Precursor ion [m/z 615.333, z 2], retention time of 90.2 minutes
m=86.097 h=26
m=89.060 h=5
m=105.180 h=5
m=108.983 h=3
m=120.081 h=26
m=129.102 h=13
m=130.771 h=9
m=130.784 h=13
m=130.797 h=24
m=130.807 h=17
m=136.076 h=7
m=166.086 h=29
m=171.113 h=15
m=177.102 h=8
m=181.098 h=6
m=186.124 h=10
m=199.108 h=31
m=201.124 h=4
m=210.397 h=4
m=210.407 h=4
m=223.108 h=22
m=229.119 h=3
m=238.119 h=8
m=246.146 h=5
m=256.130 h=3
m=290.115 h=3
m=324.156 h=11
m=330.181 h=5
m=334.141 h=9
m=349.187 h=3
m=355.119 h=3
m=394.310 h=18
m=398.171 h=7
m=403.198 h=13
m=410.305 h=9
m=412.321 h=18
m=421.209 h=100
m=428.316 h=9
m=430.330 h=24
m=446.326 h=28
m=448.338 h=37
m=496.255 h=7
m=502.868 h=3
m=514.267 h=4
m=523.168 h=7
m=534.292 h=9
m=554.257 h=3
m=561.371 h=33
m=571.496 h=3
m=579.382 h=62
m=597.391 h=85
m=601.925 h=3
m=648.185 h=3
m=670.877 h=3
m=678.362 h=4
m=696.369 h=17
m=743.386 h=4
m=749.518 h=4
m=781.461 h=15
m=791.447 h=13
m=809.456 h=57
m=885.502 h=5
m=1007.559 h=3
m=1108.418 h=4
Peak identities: 166.086 -> y1+ +F; 223.108 -> y2+ +G; 324.156 -> y3+ +T; 421.209 -> y4+ +P; 534.292 -> y5+ +I; 186.124 -> b2+ +GK; 349.187 -> b3+ +Y; 496.255 -> b4+ +F; 696.369 -> b6+ +SL; 809.456 -> b7+ +I; 1007.559 -> b9+ +PT; 403.198 -> y4-H2O+; 678.362 -> b6-H2O+; 791.447 -> b7-H2O+; 781.461 -> a7+; 238.119 -> int(PTG-H2O); 256.130 -> int(PTG); 398.171 -> int(YFS); 86.097 -> imm L/I; 120.081 -> imm F; 136.076 -> imm Y
Candidate sequences:
  GKYFSLIPTGF	99%
Mods: none
Formula: C61H88N12O15
Calculated monoisotopic mass: 1228.6492 Da
Intensity explained: 41%
Cleavages seen: 8 of 10
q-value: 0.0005
Protein match: Ethanolamine kinase 1 (ETNK1, Q9HBU6)
Residues: 257-267
Measured neutral mass: 1228.651 Da
Order taken from the database: G1-K2, S5-L6

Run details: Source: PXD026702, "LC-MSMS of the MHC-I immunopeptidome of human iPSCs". organism=Homo sapiens. The samples were not digested with a protease. Instrument: Q Exactive HF.